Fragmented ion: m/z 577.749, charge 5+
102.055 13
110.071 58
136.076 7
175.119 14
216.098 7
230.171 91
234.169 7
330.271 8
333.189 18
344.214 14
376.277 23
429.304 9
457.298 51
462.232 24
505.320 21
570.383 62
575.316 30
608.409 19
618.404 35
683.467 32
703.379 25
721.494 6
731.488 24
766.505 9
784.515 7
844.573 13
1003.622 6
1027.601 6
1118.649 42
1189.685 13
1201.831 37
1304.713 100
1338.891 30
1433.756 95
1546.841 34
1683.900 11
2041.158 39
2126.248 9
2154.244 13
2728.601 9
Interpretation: [TMT6plex]-VK[TMT6plex]TSEDADELHK[TMT6plex]ILLEK[TMT6plex]
Confidence: very high
PTMs: a TMT 6/10/11-plex tag on the N-terminus, a TMT 6/10/11-plex tag on K2, a TMT 6/10/11-plex tag on K12 and a TMT 6/10/11-plex tag on K17
Chemical formula: C118[13C]16H226N26[15N]4O38
Calculated monoisotopic mass: 2883.7092 Da
Share of listed intensity explained: 68%
Cleavages seen: 12 of 16
Protein: Nuclear pore complex protein Nup50 (NUP50, Q9UKX7)
Protein positions: 449-465
Taxon: Homo sapiens
Precursor neutral mass: 2883.709 Da
Marked peaks:
* 1304.713 = b8
* 1433.756 = b9
* 230.171 = cleaved tag
* 110.071 = immonium H
* 1118.649 = b6
* 2041.158 = b12
* 1201.831 = y6
* 618.404 = y3
* 1546.841 = b10
* 1338.891 = y7
* 731.488 = y4
* 376.277 = y1
* 505.320 = y2
* 608.409 = int LHK[TMT6plex]
* 844.573 = y5
* 102.055 = immonium E
* 1189.685 = b7
* 2154.244 = b13
* 1683.900 = b11
* 2126.248 = a13
* 1003.622 = b5
* 721.494 = int LHK[TMT6plex]I

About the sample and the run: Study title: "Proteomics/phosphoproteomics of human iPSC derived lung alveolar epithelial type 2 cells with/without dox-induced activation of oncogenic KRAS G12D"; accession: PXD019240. Sampled organism(s): Homo sapiens. Protease for the digest: trypsin. Data acquired on Q Exactive HF-X. Where isotope peaks gave a fragment's charge, it was converted to its singly charged m/z.